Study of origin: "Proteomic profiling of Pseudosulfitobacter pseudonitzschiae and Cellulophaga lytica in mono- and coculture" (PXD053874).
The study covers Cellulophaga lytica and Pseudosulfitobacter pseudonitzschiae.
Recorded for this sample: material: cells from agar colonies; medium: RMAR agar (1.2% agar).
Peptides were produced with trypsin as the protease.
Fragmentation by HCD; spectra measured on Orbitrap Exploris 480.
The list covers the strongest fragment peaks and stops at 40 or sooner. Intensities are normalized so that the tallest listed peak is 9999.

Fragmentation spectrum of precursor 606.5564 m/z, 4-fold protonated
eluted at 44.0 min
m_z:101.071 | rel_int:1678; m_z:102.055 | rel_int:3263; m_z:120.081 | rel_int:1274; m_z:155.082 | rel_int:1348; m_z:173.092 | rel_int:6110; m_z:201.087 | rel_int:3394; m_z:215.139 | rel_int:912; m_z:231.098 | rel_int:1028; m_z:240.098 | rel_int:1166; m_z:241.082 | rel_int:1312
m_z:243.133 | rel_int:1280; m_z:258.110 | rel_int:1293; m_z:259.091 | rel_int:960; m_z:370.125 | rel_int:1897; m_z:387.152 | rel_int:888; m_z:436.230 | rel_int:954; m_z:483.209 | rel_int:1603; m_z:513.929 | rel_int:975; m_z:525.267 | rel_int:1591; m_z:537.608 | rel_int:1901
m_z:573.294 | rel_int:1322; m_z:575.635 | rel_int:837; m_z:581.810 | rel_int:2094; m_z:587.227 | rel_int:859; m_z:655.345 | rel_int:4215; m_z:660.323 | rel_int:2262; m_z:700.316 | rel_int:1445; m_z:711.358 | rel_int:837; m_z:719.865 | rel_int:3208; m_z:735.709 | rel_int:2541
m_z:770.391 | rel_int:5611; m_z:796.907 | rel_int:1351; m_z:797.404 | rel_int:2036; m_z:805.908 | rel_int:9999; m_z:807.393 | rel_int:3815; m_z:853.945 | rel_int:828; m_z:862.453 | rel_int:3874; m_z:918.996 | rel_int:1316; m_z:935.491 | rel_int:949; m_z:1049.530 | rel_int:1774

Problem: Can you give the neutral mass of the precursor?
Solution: Mass (neutral) 2422.196 Da, computed as (m/z − 1.00728) × 4.

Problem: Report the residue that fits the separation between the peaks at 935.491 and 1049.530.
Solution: The residue mass of asparagine (N) is 114.043, which matches the gap of 114.039.

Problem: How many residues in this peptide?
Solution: 20 residues long.

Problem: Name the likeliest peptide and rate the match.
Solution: AEQEELIATEFLNKFSHFNR
Confidence: very strong, 99%

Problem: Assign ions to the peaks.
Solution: y3 (436.230), y4 (573.294), y5 (660.323), y6 (807.393), y7 (935.491), y8 (1049.530), y8²⁺ (525.267), y9²⁺ (581.810), y10²⁺ (655.345), y11²⁺ (719.865), y12²⁺ (770.391), y12³⁺ (513.929), y13²⁺ (805.908), y13³⁺ (537.608), y14²⁺ (862.453), y15²⁺ (918.996), b2 (201.087), b5 (587.227), b6 (700.316), y11-NH3²⁺ (711.358), y13-H2O²⁺ (796.907), y13-NH3²⁺ (797.404), y14-NH3²⁺ (853.945), a2 (173.092), EL-CO internal (215.139), TE internal (231.098), EQ-H2O internal (240.098), EE-H2O internal (241.082), EL internal (243.133), EQ internal (258.110), EE internal (259.091), EQE internal (387.152), Q immonium (101.071), E immonium (102.055), F immonium (120.081)

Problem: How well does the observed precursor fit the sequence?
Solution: The m/z calculates to 606.5552, so the error is +2.0 ppm.

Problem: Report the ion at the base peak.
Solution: m/z 805.908 is y13²⁺: the last 13 residues (ATEFLNKFSHFNR), charge 2+.